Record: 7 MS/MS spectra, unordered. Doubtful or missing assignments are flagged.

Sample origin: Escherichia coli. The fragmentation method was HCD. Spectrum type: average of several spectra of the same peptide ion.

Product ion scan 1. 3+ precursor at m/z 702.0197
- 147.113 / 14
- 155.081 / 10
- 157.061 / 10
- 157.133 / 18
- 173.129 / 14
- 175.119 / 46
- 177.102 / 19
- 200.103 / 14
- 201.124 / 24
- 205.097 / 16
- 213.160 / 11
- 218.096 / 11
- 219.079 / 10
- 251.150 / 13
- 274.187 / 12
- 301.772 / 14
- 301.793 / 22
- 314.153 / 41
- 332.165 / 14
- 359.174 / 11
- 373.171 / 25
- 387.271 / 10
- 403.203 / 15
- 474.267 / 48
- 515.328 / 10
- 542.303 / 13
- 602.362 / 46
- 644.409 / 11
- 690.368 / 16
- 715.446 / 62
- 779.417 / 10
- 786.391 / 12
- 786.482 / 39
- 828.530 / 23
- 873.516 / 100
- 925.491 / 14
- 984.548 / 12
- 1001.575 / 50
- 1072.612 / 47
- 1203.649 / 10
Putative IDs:
1. (ac)-SDKIIHLTDDSFDTDVLK (tentative)
Explained peaks:
| m/z | ion |
|---|---|
| 147.113 | y1 |
| 373.171 | b3 |
| 690.368 | y6 |

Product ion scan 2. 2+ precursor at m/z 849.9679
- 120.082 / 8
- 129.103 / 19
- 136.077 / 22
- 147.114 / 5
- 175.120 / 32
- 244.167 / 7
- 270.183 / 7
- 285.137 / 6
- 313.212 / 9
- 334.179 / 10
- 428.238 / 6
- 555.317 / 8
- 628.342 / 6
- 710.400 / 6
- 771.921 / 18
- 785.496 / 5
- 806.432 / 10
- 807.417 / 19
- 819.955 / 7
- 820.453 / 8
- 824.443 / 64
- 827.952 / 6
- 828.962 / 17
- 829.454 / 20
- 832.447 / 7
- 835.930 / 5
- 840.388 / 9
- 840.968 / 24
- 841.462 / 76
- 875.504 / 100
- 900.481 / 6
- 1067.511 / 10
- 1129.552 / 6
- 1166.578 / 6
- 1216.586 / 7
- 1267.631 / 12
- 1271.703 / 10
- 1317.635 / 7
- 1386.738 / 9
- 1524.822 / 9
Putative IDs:
1. RRDLPADPLTLFER (good)
Backbone bonds with an ion: 5 of 13 | Order not shown by the fragments: L4-D7, P8-E13
Explained peaks:
| m/z | ion |
|---|---|
| 120.082 | F immonium |
| 175.120 | y1 |
| 313.212 | b2 |
| 428.238 | b3 |
| 771.921 | y13++ |
| 806.432 | b7-H2O |
| 807.417 | b7-NH3 |
| 824.443 | b7 |
| 840.968 | precursor-H2O++ |
| 841.462 | precursor-NH3++ |
| 875.504 | y7 |
| 1271.703 | y11 |
| 1386.738 | y12 |
| 1524.822 | b13 |

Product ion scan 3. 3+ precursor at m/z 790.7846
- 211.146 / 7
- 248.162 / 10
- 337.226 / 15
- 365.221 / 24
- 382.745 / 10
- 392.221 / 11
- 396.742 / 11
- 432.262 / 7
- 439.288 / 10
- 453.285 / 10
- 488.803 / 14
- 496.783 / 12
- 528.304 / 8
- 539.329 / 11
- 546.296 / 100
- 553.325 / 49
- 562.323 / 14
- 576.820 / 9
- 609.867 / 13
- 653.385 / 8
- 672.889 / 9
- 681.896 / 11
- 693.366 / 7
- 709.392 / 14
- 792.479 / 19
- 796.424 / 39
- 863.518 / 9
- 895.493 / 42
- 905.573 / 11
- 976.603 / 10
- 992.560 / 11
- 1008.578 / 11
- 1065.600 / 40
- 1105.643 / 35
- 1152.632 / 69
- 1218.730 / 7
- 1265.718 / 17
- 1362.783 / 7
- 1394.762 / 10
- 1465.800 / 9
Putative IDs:
1. RPKEPAILAEISGIVSFGKETK (firm)
Backbone bonds with an ion: 12 of 21 | Order not shown by the fragments: R1-I7, G18-E20, T21-K22
Explained peaks:
| m/z | ion |
|---|---|
| 248.162 | y2 |
| 396.742 | b7++ |
| 453.285 | b8++ |
| 488.803 | b9++ |
| 553.325 | b10++ |
| 562.323 | y5 |
| 576.820 | y11++ |
| 609.867 | b11++ |
| 653.385 | b12++ |
| 672.889 | b13-H2O++ |
| 681.896 | b13++ |
| 709.392 | y6 |
| 792.479 | b7 |
| 796.424 | y7 |
| 895.493 | y8 |
| 976.603 | b9 |
| 1008.578 | y9 |
| 1065.600 | y10 |
| 1105.643 | b10 |
| 1152.632 | y11 |
| 1218.730 | b11 |
| 1265.718 | y12 |
| 1362.783 | b13 |
| 1394.762 | y13 |
| 1465.800 | y14 |

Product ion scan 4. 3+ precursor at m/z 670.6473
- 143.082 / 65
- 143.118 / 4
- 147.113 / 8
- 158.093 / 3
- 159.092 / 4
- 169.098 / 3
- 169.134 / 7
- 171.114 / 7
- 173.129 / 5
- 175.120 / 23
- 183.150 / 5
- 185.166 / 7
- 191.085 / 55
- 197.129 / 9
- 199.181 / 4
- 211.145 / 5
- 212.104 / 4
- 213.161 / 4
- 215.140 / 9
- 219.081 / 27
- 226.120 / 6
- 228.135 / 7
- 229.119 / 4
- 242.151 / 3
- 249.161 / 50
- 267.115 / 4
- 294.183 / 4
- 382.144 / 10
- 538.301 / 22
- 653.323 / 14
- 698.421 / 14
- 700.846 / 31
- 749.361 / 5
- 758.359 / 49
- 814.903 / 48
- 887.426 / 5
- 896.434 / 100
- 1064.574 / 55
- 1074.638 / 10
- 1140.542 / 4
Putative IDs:
1. SMYIDSLREFDDYLSR (good)
Backbone bonds with an ion: 7 of 15 | Order not shown by the fragments: S1-M2, S6-D11, Y13-S15
Explained peaks:
| m/z | ion |
|---|---|
| 158.093 | y1-NH3 |
| 175.120 | y1 |
| 191.085 | a2 |
| 219.081 | b2 |
| 229.119 | internal-ID |
| 382.144 | b3 |
| 538.301 | y4 |
| 653.323 | y5 |
| 700.846 | y11++ |
| 749.361 | y12-H2O++ |
| 758.359 | y12++ |
| 814.903 | y13++ |
| 887.426 | y14-H2O++ |
| 896.434 | y14++ |

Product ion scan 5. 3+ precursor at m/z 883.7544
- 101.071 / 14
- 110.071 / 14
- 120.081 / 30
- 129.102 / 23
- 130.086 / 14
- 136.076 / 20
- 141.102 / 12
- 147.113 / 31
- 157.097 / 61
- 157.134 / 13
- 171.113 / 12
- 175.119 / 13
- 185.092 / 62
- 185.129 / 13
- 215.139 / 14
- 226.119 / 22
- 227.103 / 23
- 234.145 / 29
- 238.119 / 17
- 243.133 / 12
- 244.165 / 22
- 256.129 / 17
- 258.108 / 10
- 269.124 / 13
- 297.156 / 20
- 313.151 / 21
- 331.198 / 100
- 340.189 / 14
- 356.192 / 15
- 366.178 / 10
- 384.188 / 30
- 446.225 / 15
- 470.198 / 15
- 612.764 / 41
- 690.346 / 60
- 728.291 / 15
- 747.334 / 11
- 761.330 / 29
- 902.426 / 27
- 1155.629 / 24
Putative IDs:
1. SPAGAIQFEAVDAPEIIPDPFDPSK, carrying a potassium ion in place of a proton (+37.956 Da) at an undetermined site (good)
Explained peaks:
| m/z | ion |
|---|---|
| 101.071 | Q immonium |
| 120.081 | F immonium |
| 129.102 | y1-H2O |
| 130.086 | y1-NH3 |
| 147.113 | y1 |
| 157.097 | a2 |
| 157.134 | internal-AI-CO |
| 171.113 | internal-AV |
| 185.092 | b2 |
| 185.129 | internal-AI |
| 215.139 | internal-EI-CO |
| 226.119 | internal-PAG |
| 227.103 | internal-PE |
| 234.145 | y2 |
| 238.119 | b3-H2O |
| 243.133 | internal-EI |
| 256.129 | b3 |
| 297.156 | internal-PAGA |
| 313.151 | b4 |
| 331.198 | y3 |
| 340.189 | internal-PEI |
| 356.192 | a5 |
| 366.178 | b5-H2O |
| 384.188 | b5 |
| 446.225 | y4 |
| 690.346 | y6 |
| 902.426 | y8 |

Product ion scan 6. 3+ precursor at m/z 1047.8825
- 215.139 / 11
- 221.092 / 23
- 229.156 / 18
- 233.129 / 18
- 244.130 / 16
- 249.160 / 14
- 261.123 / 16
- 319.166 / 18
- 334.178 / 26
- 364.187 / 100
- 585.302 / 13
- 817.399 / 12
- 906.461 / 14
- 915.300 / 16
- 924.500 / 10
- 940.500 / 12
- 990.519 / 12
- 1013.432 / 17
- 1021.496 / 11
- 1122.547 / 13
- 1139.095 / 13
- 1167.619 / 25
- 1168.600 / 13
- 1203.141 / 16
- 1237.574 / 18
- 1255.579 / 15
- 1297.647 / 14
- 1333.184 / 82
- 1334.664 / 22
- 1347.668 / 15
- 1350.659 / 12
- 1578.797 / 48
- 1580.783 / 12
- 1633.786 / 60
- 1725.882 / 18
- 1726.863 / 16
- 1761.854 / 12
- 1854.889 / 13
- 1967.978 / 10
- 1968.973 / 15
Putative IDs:
1. SLYIPYAGPVLLEFPLLNKGSAFSMEER (good)
Backbone bonds with an ion: 11 of 27 | Order not shown by the fragments: S1-Y3, P5-Y6, P9-L11, P15-L17, N18-K19, G20-R28
Explained peaks:
| m/z | ion |
|---|---|
| 233.129 | internal-PY-CO |
| 261.123 | internal-PY |
| 364.187 | b3 |
| 585.302 | internal-PYAGPV |
| 1013.432 | y9 |
| 1139.095 | y20++ |
| 1167.619 | y21++ |
| 1203.141 | y22++ |
| 1237.574 | y11-H2O |
| 1255.579 | y11 |
| 1333.184 | y24++ |
| 1350.659 | y12-H2O |
| 1578.797 | y14 |
| 1725.882 | y15 |
| 1726.863 | y15 isotope |
| 1854.889 | y16 |
| 1967.978 | y17 |
| 1968.973 | y17 isotope |

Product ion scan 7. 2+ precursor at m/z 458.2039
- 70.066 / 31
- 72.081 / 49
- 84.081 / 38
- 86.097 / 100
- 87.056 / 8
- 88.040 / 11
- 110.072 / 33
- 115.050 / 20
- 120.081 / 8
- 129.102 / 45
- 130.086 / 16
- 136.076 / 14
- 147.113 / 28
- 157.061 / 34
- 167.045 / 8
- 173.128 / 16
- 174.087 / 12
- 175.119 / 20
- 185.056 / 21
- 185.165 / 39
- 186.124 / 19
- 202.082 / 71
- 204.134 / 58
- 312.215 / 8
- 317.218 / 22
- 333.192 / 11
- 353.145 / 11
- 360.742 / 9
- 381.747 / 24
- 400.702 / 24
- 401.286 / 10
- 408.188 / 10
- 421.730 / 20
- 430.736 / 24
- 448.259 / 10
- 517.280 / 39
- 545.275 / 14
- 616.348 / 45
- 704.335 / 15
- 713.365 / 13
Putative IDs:
1. SNVS(ph)MLGK (firm)
Backbone bonds with an ion: 5 of 7 | Order not shown by the fragments: S1-N2, V3-S4
Explained peaks:
| m/z | ion |
|---|---|
| 72.081 | V immonium |
| 84.081 | K-NH3 immonium |
| 86.097 | L/I immonium |
| 87.056 | N immonium |
| 129.102 | y1-H2O |
| 130.086 | y1-NH3 |
| 147.113 | y1 |
| 174.087 | a2 |
| 185.056 | b2-NH3 |
| 186.124 | y2-H2O |
| 202.082 | b2 |
| 204.134 | y2 |
| 317.218 | y3 |
| 448.259 | y4 |
| 517.280 | y5-H3PO4 |
| 616.348 | y6-H3PO4 |